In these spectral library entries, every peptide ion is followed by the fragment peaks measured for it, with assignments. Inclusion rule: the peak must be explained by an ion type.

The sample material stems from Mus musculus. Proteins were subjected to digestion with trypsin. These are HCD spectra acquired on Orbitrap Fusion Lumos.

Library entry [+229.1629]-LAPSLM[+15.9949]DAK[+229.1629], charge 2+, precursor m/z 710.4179
1077.582;3 (y8)
1013.582;21 (y8-CH4SO)
1006.544;6 (y7)
980.562;2 (b8-CH4SO)
973.522;3 (b7)
942.545;50 (y7-CH4SO)
909.524;17 (b7-CH4SO)
845.492;6 (y6-CH4SO)
794.496;2 (b6-CH4SO)
758.461;4 (y5-CH4SO)
678.419;100 (prec-CH4SO++)
645.377;9 (y4-CH4SO)
598.376;5 (b4)
570.381;3 (a4)
562.340;9 (y3)
511.344;1 (b3)
503.776;2 (y7++)
471.776;1 (y7-CH4SO++)
447.313;37 (y2)
414.291;39 (b2)
386.296;8 (a2)
376.276;9 (y1)
343.254;35 (b1)
315.259;17 (a1)
230.170;34 (tag ion)
Estimated probability: 0.99

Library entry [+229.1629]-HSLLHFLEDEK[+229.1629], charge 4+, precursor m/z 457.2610
862.472;1 (y5)
817.488;6 (b5)
789.493;3 (a5)
749.388;6 (y4)
731.377;7 (y4-H2O)
680.429;100 (b4)
662.418;5 (b4-H2O)
652.434;9 (a4)
620.345;14 (y3)
602.334;2 (y3-H2O)
567.345;40 (b3)
549.335;7 (b3-H2O)
539.350;5 (a3)
505.318;17 (y2)
487.308;15 (y2-H2O)
482.782;8 (b6++)
454.261;16 (b2)
436.251;3 (b2-H2O)
426.266;2 (a2)
409.248;37 (b5++)
400.243;3 (b5-H2O++)
398.219;3 (LHF internal)
376.276;58 (y1)
367.229;9 (b1)
359.249;2 (y1-NH3)
340.718;3 (b4++)
339.234;2 (a1)
285.135;3 (HF internal)
284.176;3 (b3++)
275.171;1 (b3-H2O++)
273.168;2 (b5+++)
261.160;2 (FL internal)
257.140;3 (HF-CO internal)
251.150;3 (LH internal)
245.077;1 (ED internal)
244.158;3 (y2-H2O++)
233.165;5 (FL-CO internal)
230.170;24 (tag ion)
227.066;1 (ED-H2O internal)
223.155;4 (LH-CO internal)
217.082;2 (ED-CO internal)
184.118;2 (b1++)
120.081;36 (Imm-F)
Estimated probability: 0.99

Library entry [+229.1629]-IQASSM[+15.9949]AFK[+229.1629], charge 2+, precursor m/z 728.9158
1114.574;2 (y8)
1050.578;16 (y8-CH4SO)
1017.556;4 (b8-CH4SO)
922.519;10 (y7-CH4SO)
915.482;1 (y6)
870.488;6 (b7-CH4SO)
863.449;1 (b6)
851.482;10 (y6-CH4SO)
799.451;5 (b6-CH4SO)
764.450;5 (y5-CH4SO)
716.414;6 (b5)
698.403;1 (b5-H2O)
696.916;100 (prec-CH4SO++)
688.417;6 (a5)
677.419;6 (y4-CH4SO)
629.382;5 (b4)
601.387;2 (a4)
594.382;7 (y3)
542.350;7 (b3)
523.344;8 (y2)
514.355;3 (a3)
471.313;14 (b2)
443.318;3 (a2)
376.276;10 (y1)
343.254;13 (b1)
315.259;11 (a1)
230.170;29 (tag ion)
Estimated probability: 0.99

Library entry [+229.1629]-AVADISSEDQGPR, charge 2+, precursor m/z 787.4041
1302.637;5 (b11)
1273.603;30 (y12)
1245.617;7 (b10)
1217.622;2 (a10)
1174.533;36 (y11)
1156.523;2 (y11-H2O)
1117.558;47 (b9)
1103.497;17 (y10)
1099.548;3 (b9-H2O)
1086.469;3 (y10-NH3)
1085.485;3 (y10-H2O)
1002.531;9 (b8)
988.470;64 (y9)
984.520;3 (b8-H2O)
974.535;4 (a8)
971.446;3 (y9-NH3)
970.457;5 (y9-H2O)
875.385;18 (y8)
873.488;6 (b7)
858.363;2 (y8-NH3)
855.478;7 (b7-H2O)
845.492;2 (a7)
778.401;9 (prec-H2O++)
768.446;4 (b6-H2O)
701.322;3 (y6)
699.425;18 (b5)
671.430;3 (a5)
586.340;75 (b4)
572.279;16 (y5)
555.251;3 (y5-NH3)
471.313;13 (b3)
457.252;100 (y4)
443.318;3 (a3)
440.226;16 (y4-NH3)
439.242;11 (y4-H2O)
419.141;2 (SSED internal)
400.276;28 (b2)
372.281;13 (a2)
329.193;9 (y3)
312.167;14 (y3-NH3)
301.207;45 (b1)
286.140;2 (VAD internal)
273.213;24 (a1)
272.172;6 (y2)
255.145;18 (y2-NH3)
230.170;57 (tag ion)
217.082;2 (SE internal)
175.119;6 (y1)
158.092;4 (y1-NH3)
Estimated probability: 0.99

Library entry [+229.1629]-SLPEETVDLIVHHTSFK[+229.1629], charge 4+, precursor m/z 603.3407
1100.565;7 (b8)
1084.608;8 (y7)
1082.561;3 (b8-H2O)
985.540;24 (b7)
967.531;3 (b7-H2O)
886.471;19 (b6)
868.460;23 (b6-H2O)
858.474;4 (a6)
848.482;52 (y5)
830.471;10 (y5-H2O)
813.462;2 (y12++)
785.423;42 (b5)
767.414;3 (b5-H2O)
762.939;3 (y11++)
757.429;13 (a5)
713.907;15 (y10++ isotope)
713.406;12 (y10++)
711.423;62 (y4)
704.401;2 (y10-H2O++)
693.413;6 (y4-H2O)
656.382;65 (b4)
655.893;5 (y9++)
628.386;12 (a4)
610.376;31 (y3)
599.852;6 (y8++ isotope)
599.350;5 (y8++)
592.365;2 (y3-H2O)
542.808;6 (y7++)
534.305;3 (y7-H2O++ isotope)
533.804;2 (y7-H2O++)
527.339;2 (b3)
523.344;14 (y2)
493.274;14 (y6++)
484.269;10 (y6-H2O++)
441.271;6 (VDLI internal)
430.286;100 (b2)
429.234;3 (TVDL internal)
424.745;13 (y5++)
415.740;14 (y5-H2O++)
412.275;7 (b2-H2O)
402.291;17 (a2)
376.276;15 (y1)
374.193;3 (VHH internal)
356.145;4 (PEE internal)
350.218;5 (IVH internal)
342.202;10 (DLI internal)
338.135;2 (PEE-H2O internal)
328.187;5 (VDL internal)
317.202;23 (b1)
316.150;7 (TVD internal)
289.207;3 (a1)
275.125;11 (HH internal)
247.130;2 (HH-CO internal)
239.114;5 (HT internal)
237.134;8 (VH internal)
230.170;13 (tag ion)
229.118;11 (DL internal)
227.102;8 (PE internal)
215.102;3 (VD internal)
209.140;2 (VH-CO internal)
201.123;10 (TV internal)
199.108;2 (PE-CO internal)
173.128;9 (TV-CO internal)
120.081;2 (Imm-F)
Estimated probability: 0.99

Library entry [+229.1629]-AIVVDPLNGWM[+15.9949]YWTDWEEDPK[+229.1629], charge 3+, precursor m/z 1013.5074
1441.772;2 (b11)
1377.770;2 (b11-CH4SO)
1294.736;4 (b10)
1266.743;4 (a10)
1248.595;7 (y8)
1147.549;5 (y7)
1108.657;17 (b9)
1051.635;7 (b8)
1032.520;6 (y6)
1023.640;2 (a8)
937.592;11 (b7)
909.594;2 (a7)
846.441;8 (y5)
824.509;5 (b6)
727.455;78 (b5)
717.398;7 (y4)
715.325;1 (PLNGWM[+15.9949] internal)
612.428;18 (b4)
588.355;5 (y3)
584.431;2 (a4)
568.292;1 (PLNGW internal)
513.360;18 (b3)
505.186;2 (NGWM[+15.9949] internal)
497.184;2 (WM[+15.9949]Y internal)
485.364;3 (a3)
473.328;100 (y2)
414.291;15 (b2)
386.296;3 (a2)
376.275;16 (y1)
350.150;2 (YW internal)
325.187;2 (PLN internal)
322.155;2 (YW-CO internal)
316.130;2 (WE internal)
311.106;2 (M[+15.9949]Y internal)
301.207;7 (b1)
288.134;2 (WT internal)
283.111;5 (M[+15.9949]Y-CO internal)
273.212;3 (a1)
244.108;2 (GW internal)
230.170;15 (tag ion)
216.113;2 (GW-CO internal)
213.087;2 (DP internal)
211.144;2 (PL internal)
183.149;1 (PL-CO internal)
159.091;22 (Imm-W)
136.076;3 (Imm-Y)
Estimated probability: 0.99